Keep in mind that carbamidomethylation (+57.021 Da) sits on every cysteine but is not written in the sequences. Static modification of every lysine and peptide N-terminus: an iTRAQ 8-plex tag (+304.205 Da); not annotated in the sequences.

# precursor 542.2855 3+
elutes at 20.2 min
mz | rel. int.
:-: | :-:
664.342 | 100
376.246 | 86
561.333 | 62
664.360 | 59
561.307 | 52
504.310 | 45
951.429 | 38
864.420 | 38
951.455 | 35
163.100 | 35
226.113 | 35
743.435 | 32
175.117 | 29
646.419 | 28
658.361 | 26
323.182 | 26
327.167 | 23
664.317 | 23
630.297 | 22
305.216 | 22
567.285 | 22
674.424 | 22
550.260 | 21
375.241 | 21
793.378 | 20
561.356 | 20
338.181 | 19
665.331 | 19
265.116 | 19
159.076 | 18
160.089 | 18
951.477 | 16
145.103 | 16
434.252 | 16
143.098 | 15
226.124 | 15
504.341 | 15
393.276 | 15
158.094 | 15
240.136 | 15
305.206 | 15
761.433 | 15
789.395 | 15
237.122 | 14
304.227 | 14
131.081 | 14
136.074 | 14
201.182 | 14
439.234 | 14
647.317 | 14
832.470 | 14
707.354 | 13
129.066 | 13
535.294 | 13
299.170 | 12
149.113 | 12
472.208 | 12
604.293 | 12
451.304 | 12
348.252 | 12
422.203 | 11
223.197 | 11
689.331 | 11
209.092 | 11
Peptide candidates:
#1 AQGISAEPQTYR, confident, 99%
Chemical formula: C63[13C]7H113N20[15N]O23
Explained intensity: 52%
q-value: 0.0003
Organism: Felis catus
Measured neutral mass: 1623.835 Da
Order not shown by the fragments: none
Peak identities: 175.117 is y1; 338.181 is y2; 439.234 is y3; 567.285 is y4; 664.342 is y5; 793.378 is y6; 864.420 is y7; 951.455 is y8; 376.246 is b1; 504.310 is b2; 561.333 is b3; 674.424 is b4; 761.433 is b5; 832.470 is b6; 158.094 is y1-17; 422.203 is y3-17; 550.260 is y4-17; 647.317 is y5-17; 743.435 is b5-18; 348.252 is a1; 646.419 is a4; 131.081 is int. SA-28; 159.076 is int. SA; 237.122 is int. TY-28; 265.116 is int. TY; 299.170 is int. QGI; 327.167 is int. PQT; 136.074 is Y immonium

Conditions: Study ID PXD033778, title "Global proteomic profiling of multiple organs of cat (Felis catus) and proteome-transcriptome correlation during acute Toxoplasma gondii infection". Species: Felis catus. Recorded for this sample: time: 7 days post-infection. The protein sample was treated with trypsin for digestion. Acquisition instrument: TripleTOF 5600.